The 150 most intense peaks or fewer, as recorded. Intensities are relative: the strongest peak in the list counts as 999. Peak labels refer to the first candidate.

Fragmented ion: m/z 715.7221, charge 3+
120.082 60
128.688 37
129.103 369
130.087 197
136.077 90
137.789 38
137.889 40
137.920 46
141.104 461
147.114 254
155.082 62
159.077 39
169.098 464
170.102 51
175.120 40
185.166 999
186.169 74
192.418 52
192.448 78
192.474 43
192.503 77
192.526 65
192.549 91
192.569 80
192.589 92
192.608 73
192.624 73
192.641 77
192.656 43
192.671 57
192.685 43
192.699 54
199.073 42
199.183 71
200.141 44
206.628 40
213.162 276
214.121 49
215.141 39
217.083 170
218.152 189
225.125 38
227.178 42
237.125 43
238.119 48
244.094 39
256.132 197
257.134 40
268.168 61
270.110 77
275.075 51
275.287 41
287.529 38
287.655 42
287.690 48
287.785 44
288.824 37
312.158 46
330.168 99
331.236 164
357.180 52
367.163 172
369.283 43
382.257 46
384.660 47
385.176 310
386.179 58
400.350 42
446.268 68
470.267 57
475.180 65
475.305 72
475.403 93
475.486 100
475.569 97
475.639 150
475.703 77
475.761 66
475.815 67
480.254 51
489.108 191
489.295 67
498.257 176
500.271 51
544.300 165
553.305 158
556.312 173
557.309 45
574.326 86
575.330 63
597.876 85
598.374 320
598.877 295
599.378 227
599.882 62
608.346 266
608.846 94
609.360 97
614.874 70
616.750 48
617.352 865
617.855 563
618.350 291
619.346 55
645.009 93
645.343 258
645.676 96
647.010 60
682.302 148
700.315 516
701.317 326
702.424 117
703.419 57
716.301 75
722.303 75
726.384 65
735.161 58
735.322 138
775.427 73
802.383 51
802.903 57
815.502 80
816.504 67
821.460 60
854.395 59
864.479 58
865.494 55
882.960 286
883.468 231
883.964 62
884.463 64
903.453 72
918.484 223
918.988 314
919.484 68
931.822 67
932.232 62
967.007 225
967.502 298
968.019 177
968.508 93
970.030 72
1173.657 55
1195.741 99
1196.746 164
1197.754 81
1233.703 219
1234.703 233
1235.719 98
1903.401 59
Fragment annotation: 147.114 y1 +K; 218.152 y2 +A; 331.236 y3 +L; 446.268 y4 +D; 574.326 y5 +Q; 702.424 y6 +K; 815.502 y7 +L; 1195.741 y11; 598.374 y11^2+; 882.960 y16^2+; 918.484 y17^2+ +A; 967.007 y18^2+ +P; 645.009 y18^3+; 213.162 b2 +VL; 129.103 y1-18; 130.087 y1-17; 200.141 y2-18; 556.312 y5-18; 185.166 a2; 238.119 int. PAS-18; 256.132 int. PAS; 268.168 int. PGL; 270.110 int. DPG; 357.180 int. QDL; 186.169 a2 isotope; 257.134 int. PAS isotope; 575.330 y5 isotope; 598.877 y11^2+ isotope; 599.378 y11^2+ 2nd isotope; 599.882 y11^2+ 3rd isotope; 816.504 y7 isotope; 883.468 y16^2+ isotope; 883.964 y16^2+ 2nd isotope; 884.463 y16^2+ 3rd isotope; 918.988 y17^2+ isotope; 919.484 y17^2+ 2nd isotope; 967.502 y18^2+ isotope
Putative peptide: VLPASELSDPGLLLKQDLAK with a calcium ion in place of two protons (+37.947 Da); the site is not settled (prob. 0.90)
From protein: Protein SLX4IP (SLX4IP, Q5VYV7)
Organism: Homo sapiens
Neutral mass: 2144.144 Da

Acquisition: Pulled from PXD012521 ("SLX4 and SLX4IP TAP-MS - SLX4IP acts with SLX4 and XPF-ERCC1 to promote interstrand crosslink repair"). The analysed material came from Homo sapiens. Recorded for this sample: strain: HEK293T; material: cells; genotype: stable expression of C-terminal SFB-tagged SLX4IP; treatment: mitomycin C; dose: 100 ng/ml; time: 24 h; extract: tandem affinity purification (streptavidin and S-protein beads). The digesting enzyme was trypsin. The fragmentation method was HCD, and the measurements were made on Q Exactive.